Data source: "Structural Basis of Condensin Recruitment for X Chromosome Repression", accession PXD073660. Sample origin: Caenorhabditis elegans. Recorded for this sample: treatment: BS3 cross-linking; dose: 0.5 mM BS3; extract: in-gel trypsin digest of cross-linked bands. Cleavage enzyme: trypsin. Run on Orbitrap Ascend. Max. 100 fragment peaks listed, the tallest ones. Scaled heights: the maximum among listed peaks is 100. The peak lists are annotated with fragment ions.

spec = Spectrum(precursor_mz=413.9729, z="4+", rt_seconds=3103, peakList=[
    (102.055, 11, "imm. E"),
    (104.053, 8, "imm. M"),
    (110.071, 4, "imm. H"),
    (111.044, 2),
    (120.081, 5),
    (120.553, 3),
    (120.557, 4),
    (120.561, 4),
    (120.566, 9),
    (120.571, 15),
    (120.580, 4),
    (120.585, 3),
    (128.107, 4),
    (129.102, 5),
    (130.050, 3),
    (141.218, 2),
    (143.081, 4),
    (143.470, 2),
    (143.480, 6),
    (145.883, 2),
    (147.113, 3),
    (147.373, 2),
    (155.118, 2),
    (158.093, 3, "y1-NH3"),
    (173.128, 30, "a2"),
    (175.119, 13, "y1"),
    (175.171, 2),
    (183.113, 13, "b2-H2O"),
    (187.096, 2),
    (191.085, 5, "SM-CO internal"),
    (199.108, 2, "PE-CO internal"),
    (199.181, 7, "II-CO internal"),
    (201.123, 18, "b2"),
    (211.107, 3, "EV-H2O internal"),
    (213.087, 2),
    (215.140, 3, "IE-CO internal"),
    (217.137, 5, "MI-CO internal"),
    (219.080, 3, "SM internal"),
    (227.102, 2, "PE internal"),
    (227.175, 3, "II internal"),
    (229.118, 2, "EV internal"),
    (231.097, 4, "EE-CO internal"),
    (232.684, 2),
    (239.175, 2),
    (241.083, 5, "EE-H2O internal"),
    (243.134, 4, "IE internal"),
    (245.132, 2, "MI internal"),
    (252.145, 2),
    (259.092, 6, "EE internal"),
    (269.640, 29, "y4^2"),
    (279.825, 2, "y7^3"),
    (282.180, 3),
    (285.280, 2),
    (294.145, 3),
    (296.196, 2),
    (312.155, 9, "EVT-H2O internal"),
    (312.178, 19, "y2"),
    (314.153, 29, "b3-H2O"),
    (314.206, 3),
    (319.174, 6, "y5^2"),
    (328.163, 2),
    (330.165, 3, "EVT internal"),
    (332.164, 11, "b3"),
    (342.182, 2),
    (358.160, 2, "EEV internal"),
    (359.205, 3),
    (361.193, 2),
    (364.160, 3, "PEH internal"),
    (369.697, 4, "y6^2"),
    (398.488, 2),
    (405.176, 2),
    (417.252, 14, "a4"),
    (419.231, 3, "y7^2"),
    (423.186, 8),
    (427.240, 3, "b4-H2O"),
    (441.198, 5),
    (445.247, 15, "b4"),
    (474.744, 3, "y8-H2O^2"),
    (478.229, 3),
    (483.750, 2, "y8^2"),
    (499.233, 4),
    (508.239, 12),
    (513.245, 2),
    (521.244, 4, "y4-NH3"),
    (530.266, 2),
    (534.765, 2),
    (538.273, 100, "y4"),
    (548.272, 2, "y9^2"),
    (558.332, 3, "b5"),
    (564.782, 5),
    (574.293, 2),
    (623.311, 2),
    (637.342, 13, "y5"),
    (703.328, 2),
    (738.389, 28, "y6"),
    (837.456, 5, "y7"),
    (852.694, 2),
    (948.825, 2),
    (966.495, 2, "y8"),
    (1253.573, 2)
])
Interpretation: LSMIIEEVTVPEHR (99%)
Mods: none
Calculated mass: 1651.8603 Da
Bond coverage: 11 of 13
Species: Caenorhabditis elegans
Precursor neutral mass: 1651.862 Da